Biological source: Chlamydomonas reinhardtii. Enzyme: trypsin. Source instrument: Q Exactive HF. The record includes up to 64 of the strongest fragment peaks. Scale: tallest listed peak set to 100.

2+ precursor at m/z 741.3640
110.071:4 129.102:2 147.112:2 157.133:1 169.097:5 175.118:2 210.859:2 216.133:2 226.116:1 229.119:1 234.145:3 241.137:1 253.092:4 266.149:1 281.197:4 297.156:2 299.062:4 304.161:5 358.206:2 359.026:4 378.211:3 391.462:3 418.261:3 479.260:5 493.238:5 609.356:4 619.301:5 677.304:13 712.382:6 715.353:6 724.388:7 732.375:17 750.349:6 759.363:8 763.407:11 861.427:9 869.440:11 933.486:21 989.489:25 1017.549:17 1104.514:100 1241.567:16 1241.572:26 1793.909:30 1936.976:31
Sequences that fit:
1. (fo)-LVHDQELSVEER [0.85]
Mods: formylation on the N-terminus
Elemental formula: C62H100N18O24
Precursor mass error: -1.6 ppm
Bond coverage: 8 of 11
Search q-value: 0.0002
Source protein: 14-3-3-like protein (P52908)
Residues: 34-45
Residues the ladder does not order: L1-V2, S8-E10
Peak identities:
110.071 4 immonium H
129.102 2 unknown
147.112 2 unknown
157.133 1 unknown
169.097 5 unknown
175.118 2 y1
210.859 2 unknown
216.133 2 unknown
226.116 1 unknown
229.119 1 internal VE
234.145 3 unknown
241.137 1 unknown
253.092 4 internal HD
266.149 1 unknown
281.197 4 unknown
297.156 2 unknown
299.062 4 unknown
304.161 5 y2
358.206 2 unknown
359.026 4 unknown
378.211 3 b3
391.462 3 unknown
418.261 3 unknown
479.260 5 unknown
493.238 5 b4
609.356 4 unknown
619.301 5 y5
677.304 13 unknown
712.382 6 unknown
715.353 6 y6-NH3
724.388 7 unknown
732.375 17 y6
750.349 6 b6
759.363 8 unknown
763.407 11 unknown
861.427 9 y7
869.440 11 unknown
933.486 21 unknown
989.489 25 y8
1017.549 17 unknown
1104.514 100 y9
1241.567 16 unknown
1241.572 26 y10
1793.909 30 unknown
1936.976 31 unknown